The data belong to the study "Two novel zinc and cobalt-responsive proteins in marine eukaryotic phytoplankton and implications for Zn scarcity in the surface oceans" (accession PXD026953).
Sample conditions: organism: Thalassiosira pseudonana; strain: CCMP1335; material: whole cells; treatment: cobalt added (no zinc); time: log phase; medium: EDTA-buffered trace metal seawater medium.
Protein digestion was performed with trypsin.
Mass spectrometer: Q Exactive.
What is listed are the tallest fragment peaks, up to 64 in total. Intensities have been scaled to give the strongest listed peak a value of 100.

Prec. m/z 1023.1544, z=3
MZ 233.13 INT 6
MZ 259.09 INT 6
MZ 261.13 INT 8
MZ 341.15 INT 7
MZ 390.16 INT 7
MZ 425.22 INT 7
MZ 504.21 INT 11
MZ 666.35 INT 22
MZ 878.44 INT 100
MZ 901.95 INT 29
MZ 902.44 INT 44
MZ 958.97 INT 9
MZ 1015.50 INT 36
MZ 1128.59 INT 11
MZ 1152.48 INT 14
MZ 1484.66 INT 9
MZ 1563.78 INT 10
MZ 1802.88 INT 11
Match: YPENYNIEELPAAGQSYIHPDTYVQR (prob. 90%)
Modifications: none | Chemical formula: C138H199N35O45 | Monoisotopic mass: 3066.4359 Da | Matched intensity: 95% | Backbone bonds with an ion: 10 of 25 | From protein: Chitin-binding type-1 domain-containing protein (THAPS_12594, B5YLV4) | Order taken from the database: Y1-P2, Y5-E9, P11-A13, G14-Y17, P20-D21, T22-R26
Ions assigned: y5 at 666.35, y7 at 878.44, y8 at 1015.50, y9 at 1128.59, y13 at 1563.78, y16 at 1802.88, y16^2+ at 901.95, b2 at 261.13, b3 at 390.16, b4 at 504.21, b9 at 1152.48, a2 at 233.13, internal EE at 259.09, internal PEN at 341.15, internal PAAGQ at 425.22, y16^2+ isotope at 902.44